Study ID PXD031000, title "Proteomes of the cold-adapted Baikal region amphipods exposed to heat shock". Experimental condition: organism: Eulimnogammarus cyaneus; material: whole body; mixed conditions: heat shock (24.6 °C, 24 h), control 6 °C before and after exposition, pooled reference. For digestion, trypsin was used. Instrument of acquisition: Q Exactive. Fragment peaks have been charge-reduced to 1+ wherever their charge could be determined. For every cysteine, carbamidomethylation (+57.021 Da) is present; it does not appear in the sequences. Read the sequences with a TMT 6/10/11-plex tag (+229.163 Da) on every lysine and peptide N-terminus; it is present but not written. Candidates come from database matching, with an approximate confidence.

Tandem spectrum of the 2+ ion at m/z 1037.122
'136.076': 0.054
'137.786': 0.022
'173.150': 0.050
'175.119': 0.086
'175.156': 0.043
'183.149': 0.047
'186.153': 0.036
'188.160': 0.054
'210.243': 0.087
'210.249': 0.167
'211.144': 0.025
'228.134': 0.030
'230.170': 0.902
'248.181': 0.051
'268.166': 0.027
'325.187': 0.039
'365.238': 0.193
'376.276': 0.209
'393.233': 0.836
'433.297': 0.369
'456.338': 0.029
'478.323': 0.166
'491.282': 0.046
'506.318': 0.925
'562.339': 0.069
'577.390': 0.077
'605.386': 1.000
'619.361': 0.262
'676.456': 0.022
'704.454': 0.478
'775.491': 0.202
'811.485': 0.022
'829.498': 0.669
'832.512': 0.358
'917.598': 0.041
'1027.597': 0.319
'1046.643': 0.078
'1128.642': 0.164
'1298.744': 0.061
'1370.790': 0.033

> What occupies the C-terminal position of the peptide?
Lysine [K].

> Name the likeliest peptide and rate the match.
#1 YIVVAGITPTPLGEGK (confidence 0.90)

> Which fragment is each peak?
136.076,Y immonium
183.149,int(PL-CO)
211.144,int(PL)
228.134,int(VAG)
230.170,cleaved tag
268.166,int(PLG)
365.238,a1
376.276,y1
393.233,b1
433.297,y2
478.323,a2
506.318,b2
562.339,y3
577.390,a3
605.386,b3
619.361,y4
676.456,a4
704.454,b4
775.491,b5
811.485,y6-H2O
829.498,y6
832.512,b6
1027.597,y8
1046.643,b8
1128.642,y9
1298.744,y11

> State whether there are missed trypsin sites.
No site was missed.

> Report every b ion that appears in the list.
b1, b2, b3, b4, b5, b6 and b8.

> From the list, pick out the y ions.
y1, y2, y3, y4, y6, y8, y9 and y11.

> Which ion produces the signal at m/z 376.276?
m/z 376.276 corresponds to y1, i.e. the last residue (K), charge 1+.